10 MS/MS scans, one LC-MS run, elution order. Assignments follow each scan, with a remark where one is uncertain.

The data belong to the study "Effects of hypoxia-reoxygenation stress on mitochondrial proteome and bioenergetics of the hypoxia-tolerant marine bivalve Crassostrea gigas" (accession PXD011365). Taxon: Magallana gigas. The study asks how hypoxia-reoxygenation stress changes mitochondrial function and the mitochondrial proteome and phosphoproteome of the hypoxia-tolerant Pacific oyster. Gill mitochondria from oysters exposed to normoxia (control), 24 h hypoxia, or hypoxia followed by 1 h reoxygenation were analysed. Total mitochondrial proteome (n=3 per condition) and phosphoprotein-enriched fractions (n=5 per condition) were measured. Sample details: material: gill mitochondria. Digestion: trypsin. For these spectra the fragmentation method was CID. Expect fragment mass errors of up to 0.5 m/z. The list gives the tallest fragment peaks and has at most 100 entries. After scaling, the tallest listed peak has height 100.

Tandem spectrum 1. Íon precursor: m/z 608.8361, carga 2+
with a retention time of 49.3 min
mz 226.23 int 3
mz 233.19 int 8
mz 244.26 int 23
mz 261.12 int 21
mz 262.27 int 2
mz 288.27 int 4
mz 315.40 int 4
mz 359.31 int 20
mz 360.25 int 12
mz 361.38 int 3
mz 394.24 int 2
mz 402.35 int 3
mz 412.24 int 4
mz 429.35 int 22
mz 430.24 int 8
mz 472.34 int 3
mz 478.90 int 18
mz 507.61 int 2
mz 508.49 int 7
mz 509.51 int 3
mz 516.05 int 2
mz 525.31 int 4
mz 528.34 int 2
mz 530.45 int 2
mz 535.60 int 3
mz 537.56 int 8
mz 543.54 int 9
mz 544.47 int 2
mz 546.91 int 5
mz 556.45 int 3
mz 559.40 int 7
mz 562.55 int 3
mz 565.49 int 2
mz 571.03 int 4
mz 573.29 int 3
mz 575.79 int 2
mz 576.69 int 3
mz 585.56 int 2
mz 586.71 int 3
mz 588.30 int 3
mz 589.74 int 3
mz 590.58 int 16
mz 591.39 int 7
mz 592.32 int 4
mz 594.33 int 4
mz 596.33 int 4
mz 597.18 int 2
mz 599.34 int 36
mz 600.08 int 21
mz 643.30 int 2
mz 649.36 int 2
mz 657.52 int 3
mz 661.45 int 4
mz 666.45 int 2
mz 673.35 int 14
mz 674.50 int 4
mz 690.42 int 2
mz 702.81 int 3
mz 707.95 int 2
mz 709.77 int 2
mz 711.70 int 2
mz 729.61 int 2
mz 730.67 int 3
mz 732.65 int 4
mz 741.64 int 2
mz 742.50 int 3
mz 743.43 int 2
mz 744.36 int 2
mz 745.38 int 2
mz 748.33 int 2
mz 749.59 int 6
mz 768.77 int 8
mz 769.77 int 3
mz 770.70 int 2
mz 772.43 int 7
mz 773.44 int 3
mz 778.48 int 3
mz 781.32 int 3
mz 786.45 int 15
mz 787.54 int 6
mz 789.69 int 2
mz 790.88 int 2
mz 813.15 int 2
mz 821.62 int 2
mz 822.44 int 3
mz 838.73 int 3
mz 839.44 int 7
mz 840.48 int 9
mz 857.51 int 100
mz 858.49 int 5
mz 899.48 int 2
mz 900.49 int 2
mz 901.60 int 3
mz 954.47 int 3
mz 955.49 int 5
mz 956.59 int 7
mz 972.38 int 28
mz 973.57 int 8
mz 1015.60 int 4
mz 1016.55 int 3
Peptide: AASSLLNSIDPK selected as M+1
Chance of being right: 99%
Other contenders: none in contention
Elemental formula: C52H90N14O19
Calculated mass: 1214.6507 Da
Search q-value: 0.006
Peak labels:
244.26 y2
359.31 y3
412.24 b5-H2O
472.34 y4
525.31 b6-H2O
543.54 b6
544.47 b6 iso1
559.40 y5
599.34 precursor-H2O^2
657.52 b7
673.35 y6
674.50 y6 iso1
786.45 y7
787.54 y7 iso1
840.48 b9-NH3
857.51 b9
858.49 b9 iso1
899.48 y8
955.49 b10-NH3
972.38 b10
973.57 b10 iso1

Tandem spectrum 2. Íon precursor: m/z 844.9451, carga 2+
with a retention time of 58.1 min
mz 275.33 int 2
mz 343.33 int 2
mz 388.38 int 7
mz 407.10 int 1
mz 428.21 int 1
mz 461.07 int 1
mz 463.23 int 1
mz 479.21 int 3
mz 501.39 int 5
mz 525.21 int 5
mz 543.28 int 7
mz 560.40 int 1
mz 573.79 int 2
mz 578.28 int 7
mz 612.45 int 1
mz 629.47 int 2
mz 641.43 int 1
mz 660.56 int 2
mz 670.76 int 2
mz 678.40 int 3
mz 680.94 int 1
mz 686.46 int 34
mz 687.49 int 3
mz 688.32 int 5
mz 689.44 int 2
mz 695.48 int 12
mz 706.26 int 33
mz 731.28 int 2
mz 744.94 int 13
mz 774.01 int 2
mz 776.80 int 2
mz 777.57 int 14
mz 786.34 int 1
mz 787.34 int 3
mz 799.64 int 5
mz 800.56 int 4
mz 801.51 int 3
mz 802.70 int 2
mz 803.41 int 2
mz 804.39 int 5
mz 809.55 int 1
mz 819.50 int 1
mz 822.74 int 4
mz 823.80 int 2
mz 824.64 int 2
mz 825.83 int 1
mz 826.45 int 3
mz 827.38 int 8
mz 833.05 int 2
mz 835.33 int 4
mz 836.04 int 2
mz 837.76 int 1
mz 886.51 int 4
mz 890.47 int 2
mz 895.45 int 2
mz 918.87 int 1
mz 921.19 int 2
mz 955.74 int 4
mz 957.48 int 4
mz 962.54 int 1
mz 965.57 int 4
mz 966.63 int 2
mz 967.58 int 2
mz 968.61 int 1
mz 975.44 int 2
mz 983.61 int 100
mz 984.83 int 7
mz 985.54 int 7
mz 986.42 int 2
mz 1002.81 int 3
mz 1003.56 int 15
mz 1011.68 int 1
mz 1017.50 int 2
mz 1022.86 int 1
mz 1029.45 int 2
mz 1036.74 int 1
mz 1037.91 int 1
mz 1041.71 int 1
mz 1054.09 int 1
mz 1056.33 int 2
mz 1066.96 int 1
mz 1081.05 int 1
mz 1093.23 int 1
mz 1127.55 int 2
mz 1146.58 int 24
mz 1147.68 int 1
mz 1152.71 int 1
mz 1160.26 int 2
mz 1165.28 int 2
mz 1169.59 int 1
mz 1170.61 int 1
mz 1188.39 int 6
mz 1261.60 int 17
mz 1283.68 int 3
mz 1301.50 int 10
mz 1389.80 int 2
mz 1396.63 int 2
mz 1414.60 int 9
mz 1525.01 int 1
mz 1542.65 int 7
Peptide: AEVQDYPSIGQIIQK
Chance of being right: 99%
Other contenders: none in contention
Elemental formula: C75H121N19O25
Calculated mass: 1687.8781 Da
Mass error: -1.5 ppm
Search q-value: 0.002
Peak labels:
388.38 y3
501.39 y4
525.21 b5-H2O
543.28 b5
678.40 a6
686.46 y6
687.49 y6 iso1
688.32 b6-H2O
689.44 b6-H2O iso1
695.48 y12^2
706.26 b6
744.94 y13^2
799.64 y7
803.41 b7
886.51 y8
890.47 b8
965.57 y9-H2O
983.61 y9
985.54 b9-H2O
1003.56 b9
1146.58 y10
1147.68 y10 iso1
1188.39 b11
1261.60 y11
1283.68 b12-H2O
1301.50 b12
1389.80 y12
1414.60 b13
1542.65 b14

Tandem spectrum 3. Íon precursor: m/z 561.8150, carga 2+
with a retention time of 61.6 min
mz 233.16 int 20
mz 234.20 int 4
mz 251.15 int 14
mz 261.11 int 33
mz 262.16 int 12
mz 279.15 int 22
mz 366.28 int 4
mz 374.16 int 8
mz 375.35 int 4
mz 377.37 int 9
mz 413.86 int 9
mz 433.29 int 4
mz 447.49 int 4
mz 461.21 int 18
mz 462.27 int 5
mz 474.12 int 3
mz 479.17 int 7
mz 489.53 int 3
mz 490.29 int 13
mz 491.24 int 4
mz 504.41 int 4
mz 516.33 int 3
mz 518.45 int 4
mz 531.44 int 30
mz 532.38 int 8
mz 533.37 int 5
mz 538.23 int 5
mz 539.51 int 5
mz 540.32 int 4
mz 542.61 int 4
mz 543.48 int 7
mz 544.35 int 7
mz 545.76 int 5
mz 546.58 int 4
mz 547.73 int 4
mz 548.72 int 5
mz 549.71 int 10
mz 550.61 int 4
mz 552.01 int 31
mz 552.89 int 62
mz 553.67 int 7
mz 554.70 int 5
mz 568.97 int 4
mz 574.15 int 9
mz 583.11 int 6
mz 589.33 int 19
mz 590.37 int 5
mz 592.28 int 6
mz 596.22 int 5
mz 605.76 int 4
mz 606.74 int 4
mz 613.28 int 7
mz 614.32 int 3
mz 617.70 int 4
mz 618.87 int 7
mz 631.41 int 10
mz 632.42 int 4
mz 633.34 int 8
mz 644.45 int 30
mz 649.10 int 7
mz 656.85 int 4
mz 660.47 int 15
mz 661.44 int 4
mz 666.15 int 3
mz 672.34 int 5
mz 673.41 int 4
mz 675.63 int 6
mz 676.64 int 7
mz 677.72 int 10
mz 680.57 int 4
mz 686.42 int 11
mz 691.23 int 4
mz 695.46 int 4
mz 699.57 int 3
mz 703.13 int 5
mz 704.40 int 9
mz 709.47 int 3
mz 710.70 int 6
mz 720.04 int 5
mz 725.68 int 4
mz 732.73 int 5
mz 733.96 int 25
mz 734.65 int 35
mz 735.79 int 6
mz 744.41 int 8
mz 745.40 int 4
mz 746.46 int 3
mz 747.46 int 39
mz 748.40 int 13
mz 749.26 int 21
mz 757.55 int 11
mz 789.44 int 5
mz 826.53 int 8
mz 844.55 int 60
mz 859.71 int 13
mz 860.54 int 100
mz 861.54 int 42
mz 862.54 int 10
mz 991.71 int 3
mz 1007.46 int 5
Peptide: IFLSAVIDDK selected as M+2
Chance of being right: 90%
Other contenders: none in contention
Elemental formula: C52H85N11O16
Calculated mass: 1119.6176 Da
Peak labels:
233.16 a2
261.11 b2
262.16 y2
433.29 a4
461.21 b4
462.27 b4 iso1
490.29 y4
491.24 y4 iso1
532.38 b5
552.01 precursor-H2O^2
589.33 y5
590.37 y5 iso1
631.41 b6
632.42 b6 iso1
660.47 y6
661.44 y6 iso1
744.41 b7
745.40 b7 iso1
747.46 y7
748.40 y7 iso1
860.54 y8
861.54 y8 iso1

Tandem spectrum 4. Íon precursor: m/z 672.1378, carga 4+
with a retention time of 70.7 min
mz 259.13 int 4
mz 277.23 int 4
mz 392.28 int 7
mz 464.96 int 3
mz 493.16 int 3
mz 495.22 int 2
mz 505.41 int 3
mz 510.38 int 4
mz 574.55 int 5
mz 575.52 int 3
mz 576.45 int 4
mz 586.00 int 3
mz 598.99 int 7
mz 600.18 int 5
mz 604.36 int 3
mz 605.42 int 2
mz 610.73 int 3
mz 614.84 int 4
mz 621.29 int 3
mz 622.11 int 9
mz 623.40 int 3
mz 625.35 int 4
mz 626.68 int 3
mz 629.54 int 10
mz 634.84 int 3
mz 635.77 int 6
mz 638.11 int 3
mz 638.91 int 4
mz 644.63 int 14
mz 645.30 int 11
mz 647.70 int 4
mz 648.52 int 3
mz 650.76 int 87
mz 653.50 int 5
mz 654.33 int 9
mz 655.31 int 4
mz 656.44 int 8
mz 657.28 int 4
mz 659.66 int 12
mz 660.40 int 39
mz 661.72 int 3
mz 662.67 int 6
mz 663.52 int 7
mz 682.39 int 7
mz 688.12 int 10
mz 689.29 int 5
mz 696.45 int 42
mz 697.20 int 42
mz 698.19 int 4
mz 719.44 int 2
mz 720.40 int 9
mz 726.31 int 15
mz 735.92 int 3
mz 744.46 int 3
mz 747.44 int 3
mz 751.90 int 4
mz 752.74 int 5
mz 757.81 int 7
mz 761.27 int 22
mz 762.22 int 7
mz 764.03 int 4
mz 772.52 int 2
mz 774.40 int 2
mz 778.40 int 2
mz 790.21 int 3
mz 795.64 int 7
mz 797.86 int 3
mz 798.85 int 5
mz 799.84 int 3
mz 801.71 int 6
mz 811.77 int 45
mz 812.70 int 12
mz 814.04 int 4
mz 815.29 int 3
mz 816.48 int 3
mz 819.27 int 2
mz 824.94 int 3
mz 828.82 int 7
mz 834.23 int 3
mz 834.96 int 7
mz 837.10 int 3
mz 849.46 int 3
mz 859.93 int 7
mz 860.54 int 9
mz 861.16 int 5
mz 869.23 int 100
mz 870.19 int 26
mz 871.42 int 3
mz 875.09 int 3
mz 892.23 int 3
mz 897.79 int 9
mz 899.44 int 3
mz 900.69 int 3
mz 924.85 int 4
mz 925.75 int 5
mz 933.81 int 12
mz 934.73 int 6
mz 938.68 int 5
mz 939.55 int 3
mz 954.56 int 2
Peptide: unknown

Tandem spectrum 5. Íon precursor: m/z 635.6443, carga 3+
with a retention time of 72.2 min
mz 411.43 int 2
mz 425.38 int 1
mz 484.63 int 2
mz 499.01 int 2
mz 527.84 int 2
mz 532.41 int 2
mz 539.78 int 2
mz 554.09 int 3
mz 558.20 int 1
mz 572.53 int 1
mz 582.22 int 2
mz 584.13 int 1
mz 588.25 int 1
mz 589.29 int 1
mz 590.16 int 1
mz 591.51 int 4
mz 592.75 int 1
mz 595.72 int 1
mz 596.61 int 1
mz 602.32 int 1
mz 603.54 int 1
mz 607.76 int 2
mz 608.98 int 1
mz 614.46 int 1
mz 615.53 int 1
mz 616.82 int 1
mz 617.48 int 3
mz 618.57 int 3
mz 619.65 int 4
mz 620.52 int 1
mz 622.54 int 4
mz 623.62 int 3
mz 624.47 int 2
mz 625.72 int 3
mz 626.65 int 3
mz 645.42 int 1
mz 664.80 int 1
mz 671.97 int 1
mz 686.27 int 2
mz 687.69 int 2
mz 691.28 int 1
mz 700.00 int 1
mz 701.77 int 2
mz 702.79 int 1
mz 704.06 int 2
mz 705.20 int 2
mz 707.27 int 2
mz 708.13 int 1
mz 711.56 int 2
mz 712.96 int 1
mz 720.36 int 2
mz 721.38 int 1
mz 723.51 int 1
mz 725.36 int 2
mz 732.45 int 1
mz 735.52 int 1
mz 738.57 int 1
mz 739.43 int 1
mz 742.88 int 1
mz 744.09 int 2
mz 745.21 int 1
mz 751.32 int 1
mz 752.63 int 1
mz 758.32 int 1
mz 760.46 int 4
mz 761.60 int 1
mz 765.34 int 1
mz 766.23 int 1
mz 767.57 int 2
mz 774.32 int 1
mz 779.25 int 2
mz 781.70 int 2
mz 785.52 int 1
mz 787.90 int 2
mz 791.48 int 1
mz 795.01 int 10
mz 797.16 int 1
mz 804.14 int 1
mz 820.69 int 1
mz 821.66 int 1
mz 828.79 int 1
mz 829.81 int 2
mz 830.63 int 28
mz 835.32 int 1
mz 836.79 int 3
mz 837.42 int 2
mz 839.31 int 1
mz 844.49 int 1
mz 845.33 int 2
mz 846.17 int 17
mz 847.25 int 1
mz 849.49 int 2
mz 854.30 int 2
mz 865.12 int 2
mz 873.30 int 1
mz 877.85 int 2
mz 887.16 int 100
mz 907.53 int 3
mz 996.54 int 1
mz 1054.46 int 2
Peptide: SDYKQNIFFDIDEIR selected as M+2
Chance of being right: 40%
Other contenders: none in contention
Peak labels:
532.41 y4
760.46 y6
761.60 y6 iso1
849.49 b7
865.12 b14^2
907.53 y7

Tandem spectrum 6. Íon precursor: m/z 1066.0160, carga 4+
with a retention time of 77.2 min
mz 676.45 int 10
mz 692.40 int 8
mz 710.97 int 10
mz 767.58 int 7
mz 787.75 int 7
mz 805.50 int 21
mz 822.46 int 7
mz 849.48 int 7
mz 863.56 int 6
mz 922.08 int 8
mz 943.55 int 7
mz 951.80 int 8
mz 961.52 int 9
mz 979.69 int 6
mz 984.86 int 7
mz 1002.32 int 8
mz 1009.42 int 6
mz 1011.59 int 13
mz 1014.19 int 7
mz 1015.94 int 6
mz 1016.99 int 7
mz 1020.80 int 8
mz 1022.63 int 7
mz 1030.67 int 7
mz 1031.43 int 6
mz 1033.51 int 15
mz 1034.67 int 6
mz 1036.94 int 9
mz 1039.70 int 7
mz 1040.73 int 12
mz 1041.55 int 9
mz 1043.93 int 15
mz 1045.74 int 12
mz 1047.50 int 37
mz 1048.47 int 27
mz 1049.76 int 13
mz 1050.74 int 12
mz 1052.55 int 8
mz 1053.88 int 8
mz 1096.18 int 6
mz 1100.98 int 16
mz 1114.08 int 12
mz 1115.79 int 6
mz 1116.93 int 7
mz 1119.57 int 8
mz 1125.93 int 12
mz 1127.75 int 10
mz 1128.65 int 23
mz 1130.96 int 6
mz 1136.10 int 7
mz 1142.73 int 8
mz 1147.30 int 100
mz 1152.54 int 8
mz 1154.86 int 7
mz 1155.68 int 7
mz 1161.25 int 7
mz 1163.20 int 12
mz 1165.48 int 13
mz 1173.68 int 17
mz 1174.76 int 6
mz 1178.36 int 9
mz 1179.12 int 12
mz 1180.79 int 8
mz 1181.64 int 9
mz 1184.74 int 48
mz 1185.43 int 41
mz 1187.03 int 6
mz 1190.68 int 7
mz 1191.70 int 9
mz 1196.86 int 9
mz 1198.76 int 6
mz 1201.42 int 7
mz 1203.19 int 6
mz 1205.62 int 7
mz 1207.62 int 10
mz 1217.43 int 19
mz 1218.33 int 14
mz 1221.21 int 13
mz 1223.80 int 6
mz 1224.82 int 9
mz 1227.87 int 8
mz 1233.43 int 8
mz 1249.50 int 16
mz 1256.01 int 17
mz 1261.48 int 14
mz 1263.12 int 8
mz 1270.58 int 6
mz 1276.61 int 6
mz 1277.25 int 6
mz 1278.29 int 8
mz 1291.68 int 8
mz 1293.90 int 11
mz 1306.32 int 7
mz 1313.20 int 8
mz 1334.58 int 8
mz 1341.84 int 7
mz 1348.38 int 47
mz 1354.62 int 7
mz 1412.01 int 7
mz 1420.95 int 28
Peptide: AFYNNVLGEYEEYVTKLFGFDKVLPM(+15.99)NTGVEGGETANK selected as M+1
Chance of being right: 70%
Other contenders: AFYNN(+0.98)VLGEYEEYVTKLFGFDKVLPM(+15.99)NTGVEGGETANK, probability 15%; AFYN(+0.98)NVLGEYEEYVTKLFGFDKVLPM(+15.99)NTGVEGGETANK, probability 10%
The 1 Da shift has two readings: isotope or deamidation.
Peak labels under the best match:
676.45 y7
692.40 b6-NH3
710.97 y14^2
805.50 y8
822.46 b7
961.52 y10
1040.73 y20^2
1114.08 y21^2
1119.57 b19^2 or b29^3
1147.30 y31^3
1293.90 y35^3
1348.38 y36^3
1420.95 b24^2

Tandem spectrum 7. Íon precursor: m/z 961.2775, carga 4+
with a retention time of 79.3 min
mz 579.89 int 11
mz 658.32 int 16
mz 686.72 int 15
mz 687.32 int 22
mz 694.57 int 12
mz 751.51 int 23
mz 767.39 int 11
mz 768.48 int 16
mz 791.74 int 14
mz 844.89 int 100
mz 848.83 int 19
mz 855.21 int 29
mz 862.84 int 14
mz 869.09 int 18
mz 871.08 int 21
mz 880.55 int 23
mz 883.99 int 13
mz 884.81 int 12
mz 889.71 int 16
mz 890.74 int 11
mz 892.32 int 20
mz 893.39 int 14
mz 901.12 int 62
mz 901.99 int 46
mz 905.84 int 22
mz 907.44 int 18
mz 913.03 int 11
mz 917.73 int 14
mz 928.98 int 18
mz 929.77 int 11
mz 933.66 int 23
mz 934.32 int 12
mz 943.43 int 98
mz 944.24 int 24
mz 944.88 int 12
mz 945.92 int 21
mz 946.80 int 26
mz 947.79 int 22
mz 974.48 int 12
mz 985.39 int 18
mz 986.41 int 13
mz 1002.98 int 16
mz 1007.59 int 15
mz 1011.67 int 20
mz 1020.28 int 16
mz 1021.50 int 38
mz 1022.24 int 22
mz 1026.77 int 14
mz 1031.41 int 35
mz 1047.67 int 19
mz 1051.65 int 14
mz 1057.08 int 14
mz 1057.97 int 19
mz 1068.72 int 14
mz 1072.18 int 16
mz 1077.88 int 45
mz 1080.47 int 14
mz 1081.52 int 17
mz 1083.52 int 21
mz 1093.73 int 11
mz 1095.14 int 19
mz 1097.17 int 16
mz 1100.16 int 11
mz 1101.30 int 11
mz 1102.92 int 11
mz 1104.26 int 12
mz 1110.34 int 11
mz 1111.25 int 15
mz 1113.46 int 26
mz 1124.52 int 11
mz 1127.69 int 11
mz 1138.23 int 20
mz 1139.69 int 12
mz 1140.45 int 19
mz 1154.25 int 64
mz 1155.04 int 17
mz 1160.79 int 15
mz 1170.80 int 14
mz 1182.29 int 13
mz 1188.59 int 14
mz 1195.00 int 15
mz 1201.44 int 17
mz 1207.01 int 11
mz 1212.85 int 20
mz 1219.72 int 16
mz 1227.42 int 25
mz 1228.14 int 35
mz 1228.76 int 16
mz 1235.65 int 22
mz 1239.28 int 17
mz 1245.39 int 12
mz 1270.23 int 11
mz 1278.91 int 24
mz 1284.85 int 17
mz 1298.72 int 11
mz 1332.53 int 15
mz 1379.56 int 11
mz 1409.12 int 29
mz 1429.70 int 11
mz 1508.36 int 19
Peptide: VSTFGSHLSTGSLLFFVFLLWESFIAQRPVISVR selected as M+1
Chance of being right: 85%
Other contenders: none in contention
Elemental formula: C184H278N44O46
Calculated mass: 3840.0767 Da
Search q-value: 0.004
Peak labels:
694.57 b14^2
844.89 y14^2
901.12 y15^2
1021.50 b19^2
1031.41 y17^2
1077.88 b20^2
1154.25 y19^2
1170.80 b21^2
1228.14 y20^2
1278.91 b23^2
1508.36 b27^2

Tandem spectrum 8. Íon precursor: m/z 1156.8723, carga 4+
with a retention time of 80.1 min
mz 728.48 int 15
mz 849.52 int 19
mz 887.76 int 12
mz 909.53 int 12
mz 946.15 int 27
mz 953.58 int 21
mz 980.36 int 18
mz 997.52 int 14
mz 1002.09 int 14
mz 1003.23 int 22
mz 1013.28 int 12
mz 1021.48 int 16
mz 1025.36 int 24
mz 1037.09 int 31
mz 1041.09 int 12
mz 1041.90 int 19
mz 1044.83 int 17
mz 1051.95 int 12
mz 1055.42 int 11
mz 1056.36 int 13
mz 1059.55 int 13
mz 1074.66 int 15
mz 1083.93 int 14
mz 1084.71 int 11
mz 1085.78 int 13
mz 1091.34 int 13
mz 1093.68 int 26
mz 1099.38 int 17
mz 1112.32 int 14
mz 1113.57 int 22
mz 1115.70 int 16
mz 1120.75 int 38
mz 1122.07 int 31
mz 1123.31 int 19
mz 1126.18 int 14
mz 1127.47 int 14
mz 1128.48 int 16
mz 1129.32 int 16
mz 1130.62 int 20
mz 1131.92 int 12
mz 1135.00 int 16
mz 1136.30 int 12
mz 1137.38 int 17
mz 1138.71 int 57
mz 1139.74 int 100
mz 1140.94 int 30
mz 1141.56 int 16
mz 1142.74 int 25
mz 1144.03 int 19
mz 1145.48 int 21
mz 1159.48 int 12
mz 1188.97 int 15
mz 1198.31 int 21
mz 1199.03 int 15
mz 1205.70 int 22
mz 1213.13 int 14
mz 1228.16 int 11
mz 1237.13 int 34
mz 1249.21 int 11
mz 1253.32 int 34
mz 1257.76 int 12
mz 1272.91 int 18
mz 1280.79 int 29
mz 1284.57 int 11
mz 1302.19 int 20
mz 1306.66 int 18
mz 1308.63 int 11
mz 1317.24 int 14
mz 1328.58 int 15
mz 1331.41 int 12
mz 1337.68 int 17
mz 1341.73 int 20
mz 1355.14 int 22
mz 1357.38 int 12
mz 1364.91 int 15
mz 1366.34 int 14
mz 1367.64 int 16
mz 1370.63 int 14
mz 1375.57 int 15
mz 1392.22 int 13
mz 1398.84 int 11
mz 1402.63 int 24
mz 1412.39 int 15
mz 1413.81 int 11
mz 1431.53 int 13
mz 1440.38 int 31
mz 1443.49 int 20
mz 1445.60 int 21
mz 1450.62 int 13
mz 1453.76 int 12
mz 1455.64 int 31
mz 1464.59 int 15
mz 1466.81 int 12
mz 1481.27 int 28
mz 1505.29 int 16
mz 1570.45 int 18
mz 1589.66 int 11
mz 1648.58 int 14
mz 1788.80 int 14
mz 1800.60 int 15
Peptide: no reliable match

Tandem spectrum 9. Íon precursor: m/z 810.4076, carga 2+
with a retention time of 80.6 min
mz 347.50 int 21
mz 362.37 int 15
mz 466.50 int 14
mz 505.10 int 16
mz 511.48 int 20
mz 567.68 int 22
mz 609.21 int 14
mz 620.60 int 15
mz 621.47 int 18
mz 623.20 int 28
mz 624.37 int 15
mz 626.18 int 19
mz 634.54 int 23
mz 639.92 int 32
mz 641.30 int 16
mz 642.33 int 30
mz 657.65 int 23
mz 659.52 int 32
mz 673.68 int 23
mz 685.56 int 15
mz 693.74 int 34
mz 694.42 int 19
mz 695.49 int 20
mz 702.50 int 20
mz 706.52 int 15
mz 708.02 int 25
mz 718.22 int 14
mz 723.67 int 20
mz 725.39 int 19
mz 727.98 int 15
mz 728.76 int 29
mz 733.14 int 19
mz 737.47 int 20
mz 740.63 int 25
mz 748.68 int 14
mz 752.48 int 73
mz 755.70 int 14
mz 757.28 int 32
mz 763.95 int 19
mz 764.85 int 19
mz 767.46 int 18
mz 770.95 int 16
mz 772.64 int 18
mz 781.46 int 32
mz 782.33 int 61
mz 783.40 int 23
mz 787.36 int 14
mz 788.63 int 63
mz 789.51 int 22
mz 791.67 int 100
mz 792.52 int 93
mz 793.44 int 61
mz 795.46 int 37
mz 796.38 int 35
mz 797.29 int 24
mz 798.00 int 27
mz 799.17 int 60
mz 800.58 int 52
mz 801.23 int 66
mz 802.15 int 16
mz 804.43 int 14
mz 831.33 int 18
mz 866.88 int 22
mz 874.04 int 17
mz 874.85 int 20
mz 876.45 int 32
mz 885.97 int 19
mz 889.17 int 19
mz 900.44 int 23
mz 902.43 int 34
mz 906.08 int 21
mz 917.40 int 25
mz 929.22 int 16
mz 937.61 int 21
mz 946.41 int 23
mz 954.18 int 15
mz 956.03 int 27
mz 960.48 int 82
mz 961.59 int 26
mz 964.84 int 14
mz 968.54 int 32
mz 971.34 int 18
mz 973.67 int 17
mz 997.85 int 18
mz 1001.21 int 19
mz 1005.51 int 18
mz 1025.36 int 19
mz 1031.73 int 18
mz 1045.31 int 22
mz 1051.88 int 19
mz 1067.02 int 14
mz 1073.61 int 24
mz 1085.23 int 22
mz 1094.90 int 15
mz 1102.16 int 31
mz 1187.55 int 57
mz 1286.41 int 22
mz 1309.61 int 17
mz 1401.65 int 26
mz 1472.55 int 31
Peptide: GFNINIEENAGLEAK selected as M+1
Chance of being right: 99%
Other contenders: none in contention
Elemental formula: C70H111N19O25
Calculated mass: 1617.7999 Da
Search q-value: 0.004
Taxon: Magallana gigas
Peak labels:
641.30 b6-H2O
642.33 b6-NH3
659.52 b6
702.50 y7
708.02 y13^2
781.46 y14^2
788.63 b7
789.51 b7 iso1
801.23 precursor-H2O^2
831.33 y8
900.44 b8-NH3
917.40 b8
960.48 y9
961.59 y9 iso1
1073.61 y10
1187.55 y11
1401.65 b13
1472.55 b14

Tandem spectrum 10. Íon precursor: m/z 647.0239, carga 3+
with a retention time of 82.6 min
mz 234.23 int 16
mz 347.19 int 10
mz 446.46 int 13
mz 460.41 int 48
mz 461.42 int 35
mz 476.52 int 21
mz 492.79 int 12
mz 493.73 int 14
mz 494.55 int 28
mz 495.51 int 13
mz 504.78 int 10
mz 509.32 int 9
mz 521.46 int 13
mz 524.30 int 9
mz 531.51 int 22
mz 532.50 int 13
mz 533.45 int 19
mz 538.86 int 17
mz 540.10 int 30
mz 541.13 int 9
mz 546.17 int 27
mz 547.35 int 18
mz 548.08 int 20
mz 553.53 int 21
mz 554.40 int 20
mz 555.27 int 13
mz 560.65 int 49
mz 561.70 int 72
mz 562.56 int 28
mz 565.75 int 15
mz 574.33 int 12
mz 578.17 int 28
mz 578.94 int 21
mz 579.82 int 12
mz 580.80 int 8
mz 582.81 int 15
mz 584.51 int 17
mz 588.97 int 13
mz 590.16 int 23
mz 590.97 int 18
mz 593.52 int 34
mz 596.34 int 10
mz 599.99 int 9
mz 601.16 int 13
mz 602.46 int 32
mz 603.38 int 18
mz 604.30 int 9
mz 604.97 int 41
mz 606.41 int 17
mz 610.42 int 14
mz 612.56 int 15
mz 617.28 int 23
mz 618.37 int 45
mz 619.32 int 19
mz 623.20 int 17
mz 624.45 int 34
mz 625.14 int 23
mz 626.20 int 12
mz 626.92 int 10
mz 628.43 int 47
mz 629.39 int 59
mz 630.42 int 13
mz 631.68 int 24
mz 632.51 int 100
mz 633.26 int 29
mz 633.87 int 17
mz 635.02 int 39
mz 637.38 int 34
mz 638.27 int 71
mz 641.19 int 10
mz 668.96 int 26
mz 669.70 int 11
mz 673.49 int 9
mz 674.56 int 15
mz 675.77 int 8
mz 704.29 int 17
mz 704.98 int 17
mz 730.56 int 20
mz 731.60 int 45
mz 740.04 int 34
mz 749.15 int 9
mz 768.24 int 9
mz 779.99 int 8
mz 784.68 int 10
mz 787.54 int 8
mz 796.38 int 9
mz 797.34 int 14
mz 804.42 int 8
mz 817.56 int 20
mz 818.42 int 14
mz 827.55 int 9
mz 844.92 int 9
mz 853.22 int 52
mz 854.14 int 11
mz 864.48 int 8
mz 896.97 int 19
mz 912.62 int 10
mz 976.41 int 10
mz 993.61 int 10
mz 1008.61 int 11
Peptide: KLSFAENFALSGAAAIISK selected as M+1
Chance of being right: 65%
Other contenders: none in contention
Peak labels:
234.23 y2
347.19 y3
460.41 y4
504.78 b9^2
561.70 b10^2
602.46 y6
604.97 b11^2
624.45 b12-H2O^2
668.96 b13^2
673.49 y7
730.56 y8
740.04 b15^2
796.38 b16^2 or y16-H2O^2
817.56 y9
818.42 y9 iso1
853.22 b17^2
1008.61 b9